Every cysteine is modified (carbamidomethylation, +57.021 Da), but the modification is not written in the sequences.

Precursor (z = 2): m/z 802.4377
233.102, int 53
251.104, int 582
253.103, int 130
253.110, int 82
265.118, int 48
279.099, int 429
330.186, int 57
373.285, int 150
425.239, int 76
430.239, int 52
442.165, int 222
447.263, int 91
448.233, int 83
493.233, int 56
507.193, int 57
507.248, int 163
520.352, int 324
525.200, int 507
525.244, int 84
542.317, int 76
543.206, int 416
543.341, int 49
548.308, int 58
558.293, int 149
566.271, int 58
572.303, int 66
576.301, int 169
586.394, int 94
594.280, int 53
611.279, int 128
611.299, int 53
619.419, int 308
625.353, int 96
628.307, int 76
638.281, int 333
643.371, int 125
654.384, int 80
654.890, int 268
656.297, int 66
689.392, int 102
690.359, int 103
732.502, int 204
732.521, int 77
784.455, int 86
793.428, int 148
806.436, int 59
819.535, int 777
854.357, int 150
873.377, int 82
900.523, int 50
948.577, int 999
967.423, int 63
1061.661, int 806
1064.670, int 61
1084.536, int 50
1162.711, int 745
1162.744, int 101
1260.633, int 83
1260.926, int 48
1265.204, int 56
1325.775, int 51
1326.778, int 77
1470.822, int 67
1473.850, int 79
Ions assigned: 251.104 is a2, 265.118 is internal-YT, 279.099 is b2, 373.285 is y3, 442.165 is b3, 447.263 is internal-SIVF, 507.248 is internal-YTLE, 520.352 is y4, 525.200 is b4-H2O, 543.206 is b4, 619.419 is y5, 638.281 is b5-H2O, 654.384 is y11-H2O(2+), 656.297 is b5, 732.502 is y6, 793.428 is parent-H2O(2+), 819.535 is y7, 854.357 is b7-H2O, 948.577 is y8, 1061.661 is y9, 1084.536 is b9, 1162.711 is y10, 1325.775 is y11, 1326.778 is y11 isotope, 1470.822 is y12-H2O
Assignment: DYYTLESIVFLLK (secure)
Chemical formula: C78H118N14O22
Bond coverage: 9 of 12
Observed mass: 1602.861 Da
Order not fixed by the main ion series: D1-Y2, L11-K13

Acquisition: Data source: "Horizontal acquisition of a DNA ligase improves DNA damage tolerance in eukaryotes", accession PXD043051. The material is from Adineta vaga. Soluble protein extraction by Dounce lysis, dialysis, FASP tryptic digestion, nanoUHPLC (C18 25 cm) on timsTOF Pro (Bruker) nanoLC-MS/MS. Recorded for this sample: material: whole animal soluble protein extract. The digestion used trypsin. MS instrument: timsTOF Pro.